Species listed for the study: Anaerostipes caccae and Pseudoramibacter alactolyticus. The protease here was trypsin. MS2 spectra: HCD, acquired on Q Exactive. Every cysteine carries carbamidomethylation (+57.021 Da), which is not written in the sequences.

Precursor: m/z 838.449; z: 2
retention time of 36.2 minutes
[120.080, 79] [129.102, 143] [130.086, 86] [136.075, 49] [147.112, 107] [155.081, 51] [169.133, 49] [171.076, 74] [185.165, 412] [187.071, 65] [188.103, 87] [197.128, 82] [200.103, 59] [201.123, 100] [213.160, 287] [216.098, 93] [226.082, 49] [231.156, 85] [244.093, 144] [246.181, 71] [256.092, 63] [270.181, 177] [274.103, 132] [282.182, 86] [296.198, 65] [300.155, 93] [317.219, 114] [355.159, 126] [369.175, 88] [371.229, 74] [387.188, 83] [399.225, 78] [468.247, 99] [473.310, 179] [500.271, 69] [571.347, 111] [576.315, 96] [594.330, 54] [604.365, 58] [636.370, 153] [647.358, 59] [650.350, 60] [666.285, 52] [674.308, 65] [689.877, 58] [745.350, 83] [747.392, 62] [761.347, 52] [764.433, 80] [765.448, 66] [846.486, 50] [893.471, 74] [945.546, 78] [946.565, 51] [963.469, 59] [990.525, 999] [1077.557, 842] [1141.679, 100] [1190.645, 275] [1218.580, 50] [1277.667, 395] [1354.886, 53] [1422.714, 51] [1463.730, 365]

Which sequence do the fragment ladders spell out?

Precursor: m/z 838.449; charge: 2+; neutral mass: 1674.883 Da.

y series | from C-terminus | start H2O + H+ (19.018):
y1 147.112: +128.094 = K
y2 246.181: +99.069 = V
y3 317.219: +71.038 = A
y? 473.310: +156.091 = tentatively R, or G + V, order unknown
y? 636.370: +163.060 = Y
y? 764.433: +128.063 = Q
y? 893.471: +129.038 = E
y? 990.525: +97.054 = P
y? 1077.557: +87.032 = S
y? 1190.645: +113.088 = L/I
y? 1277.667: +87.022 = S
y? 1463.730: +186.063 = tentatively W, or A + D, or E + G, order unknown
MH+ - last y ion: 212.16 = tentatively L/I + V, order unknown

From a start of one proton (1.007), the b ions read from the N-terminal end:
b2 213.160: +212.153 = tentatively L/I + V, order unknown
b3 270.181: +57.021 = G
b4 399.225: +129.044 = E

Combined: <gap 212.153>GESLSPEQY<gap 156.091>AVK. These steps give only the mass of each gap. L = Leu or Ile.

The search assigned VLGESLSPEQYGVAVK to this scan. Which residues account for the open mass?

212.153: VL, 212.152 by calculation
156.091: GV, 156.090 by calculation
The peptide's calculated mass is 1674.883 Da.

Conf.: firm
Assigned peaks:
ion	m/z
y1	147.112
y2	246.181
y3	317.219
y5	473.310
y6	636.370
y7	764.433
y8	893.471
y9	990.525
y10	1077.557
y11	1190.645
y12	1277.667
y14	1463.730
b2	213.160
b3	270.181
b4	399.225
y1-H2O	129.102
y1-NH3	130.086
y7-NH3	747.392
b5-H2O	468.247
a2	185.165
a4	371.229
internal-GE	187.071
internal-SL	201.123
internal-GES-H2O	256.092
internal-GES	274.103
internal-LGE	300.155
internal-PEQ	355.159
internal-LGES	387.188
imm Y	136.075